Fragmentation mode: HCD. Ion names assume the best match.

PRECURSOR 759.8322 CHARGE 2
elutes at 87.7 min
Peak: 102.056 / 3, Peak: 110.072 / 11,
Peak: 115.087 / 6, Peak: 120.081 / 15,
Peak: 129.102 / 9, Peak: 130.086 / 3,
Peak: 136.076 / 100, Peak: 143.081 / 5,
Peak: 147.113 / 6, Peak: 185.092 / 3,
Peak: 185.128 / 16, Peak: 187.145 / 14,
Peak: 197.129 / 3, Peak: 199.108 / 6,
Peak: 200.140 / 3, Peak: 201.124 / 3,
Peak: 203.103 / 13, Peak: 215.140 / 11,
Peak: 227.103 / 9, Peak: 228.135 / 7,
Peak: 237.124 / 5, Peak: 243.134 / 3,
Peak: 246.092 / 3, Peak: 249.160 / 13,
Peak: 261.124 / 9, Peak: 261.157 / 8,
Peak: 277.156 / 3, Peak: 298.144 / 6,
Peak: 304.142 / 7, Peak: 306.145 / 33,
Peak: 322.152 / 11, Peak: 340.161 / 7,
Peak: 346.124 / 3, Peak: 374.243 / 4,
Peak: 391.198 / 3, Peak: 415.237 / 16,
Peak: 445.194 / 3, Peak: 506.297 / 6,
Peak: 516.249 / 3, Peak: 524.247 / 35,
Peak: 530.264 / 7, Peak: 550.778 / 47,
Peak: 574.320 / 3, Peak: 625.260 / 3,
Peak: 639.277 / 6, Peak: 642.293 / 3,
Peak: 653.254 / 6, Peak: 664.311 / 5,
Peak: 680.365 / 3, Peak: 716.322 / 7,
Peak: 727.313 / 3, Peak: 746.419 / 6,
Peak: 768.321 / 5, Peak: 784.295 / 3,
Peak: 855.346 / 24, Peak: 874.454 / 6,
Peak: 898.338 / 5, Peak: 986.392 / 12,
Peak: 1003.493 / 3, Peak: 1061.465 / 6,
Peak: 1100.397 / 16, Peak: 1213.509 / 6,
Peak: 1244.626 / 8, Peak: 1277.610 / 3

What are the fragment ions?
203.103 -> y2, 340.161 -> y3, 524.247 -> y5, 639.277 -> y6, 768.321 -> y7, 855.346 -> y8, 986.392 -> y9, 1213.509 -> y11, 143.081 -> b2, 306.145 -> b3, 664.311 -> b6, 185.092 -> y2-H2O, 322.152 -> y3-H2O, 516.249 -> b5-NH3, 115.087 -> a2, 200.140 -> internal-LN-CO, 228.135 -> internal-LN, 246.092 -> internal-NM, 249.160 -> internal-YL-CO, 277.156 -> internal-YL, 391.198 -> internal-YLN, 102.056 -> E immonium, 110.072 -> H immonium, 136.076 -> Y immonium

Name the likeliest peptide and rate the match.
AAYLNMSEDPSHPS
ID confidence: secure
Lower-ranked matches: -

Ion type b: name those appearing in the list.
b2, b3 and b6.

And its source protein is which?
Chromodomain-helicase-DNA-binding protein 4 (CHD4, Q14839), residues 1802 to 1815.